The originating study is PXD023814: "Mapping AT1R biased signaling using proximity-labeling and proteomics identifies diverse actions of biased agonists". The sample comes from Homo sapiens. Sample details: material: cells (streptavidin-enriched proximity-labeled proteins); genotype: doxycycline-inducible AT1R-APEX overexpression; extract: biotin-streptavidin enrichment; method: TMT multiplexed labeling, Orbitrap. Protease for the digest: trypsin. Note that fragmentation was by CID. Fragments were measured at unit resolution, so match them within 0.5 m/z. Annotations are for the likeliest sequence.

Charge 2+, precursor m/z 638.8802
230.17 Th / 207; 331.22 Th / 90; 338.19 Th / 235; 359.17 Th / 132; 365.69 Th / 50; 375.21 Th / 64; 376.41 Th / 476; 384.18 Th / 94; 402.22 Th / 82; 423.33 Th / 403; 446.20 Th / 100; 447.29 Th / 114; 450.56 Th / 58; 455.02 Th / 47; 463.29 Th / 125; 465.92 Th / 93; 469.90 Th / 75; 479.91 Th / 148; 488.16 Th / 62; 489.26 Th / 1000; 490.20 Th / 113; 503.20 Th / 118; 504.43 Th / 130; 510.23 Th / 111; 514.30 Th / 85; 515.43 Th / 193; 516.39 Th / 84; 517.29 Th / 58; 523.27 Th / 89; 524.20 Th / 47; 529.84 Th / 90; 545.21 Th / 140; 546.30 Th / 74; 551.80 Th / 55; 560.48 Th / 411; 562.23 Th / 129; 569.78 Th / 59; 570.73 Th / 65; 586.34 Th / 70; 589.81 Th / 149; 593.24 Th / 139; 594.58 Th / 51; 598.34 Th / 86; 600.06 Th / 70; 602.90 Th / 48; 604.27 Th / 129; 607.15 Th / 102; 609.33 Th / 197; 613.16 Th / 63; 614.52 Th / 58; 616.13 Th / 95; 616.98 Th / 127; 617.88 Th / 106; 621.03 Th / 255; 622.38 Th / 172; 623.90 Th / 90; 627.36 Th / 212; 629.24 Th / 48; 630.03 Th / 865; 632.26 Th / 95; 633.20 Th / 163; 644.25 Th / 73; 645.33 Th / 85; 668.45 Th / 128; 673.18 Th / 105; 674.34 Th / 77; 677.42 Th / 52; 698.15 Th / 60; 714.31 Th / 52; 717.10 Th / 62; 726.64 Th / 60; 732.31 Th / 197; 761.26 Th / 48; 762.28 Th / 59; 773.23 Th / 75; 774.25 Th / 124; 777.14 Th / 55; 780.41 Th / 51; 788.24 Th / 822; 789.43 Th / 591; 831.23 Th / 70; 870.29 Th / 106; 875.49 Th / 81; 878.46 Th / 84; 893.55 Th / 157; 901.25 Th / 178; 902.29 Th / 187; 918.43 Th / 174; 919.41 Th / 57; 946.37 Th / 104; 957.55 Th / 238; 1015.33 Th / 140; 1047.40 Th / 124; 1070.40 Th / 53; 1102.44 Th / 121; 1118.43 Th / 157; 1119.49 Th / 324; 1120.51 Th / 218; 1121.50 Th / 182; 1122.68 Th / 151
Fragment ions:
b1 or y1-NH3 359.17
b2 446.20
y2 489.26
y2 13C 490.20
b3 545.21
y3-H2O 586.34
y3 604.27
parent-H2O++ 630.03
b4 673.18
y4-H2O 714.31
y4 732.31
b5 788.24
y6 918.43
y6 13C 919.41
Top hit: [+229.1629]-ESVQDLK[+229.1629]
Reliability: high
Next best: nothing close
PTMs: a TMT 6/10/11-plex tag on the N-terminus and a TMT 6/10/11-plex tag on K7; Molecular formula: C50[13C]8H99N11[15N]2O18; Monoisotopic mass: 1275.7440 Da; Error: +1.4 ppm; Backbone bonds with an ion: 5 of 6; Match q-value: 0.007; Observed mass: 1275.746 Da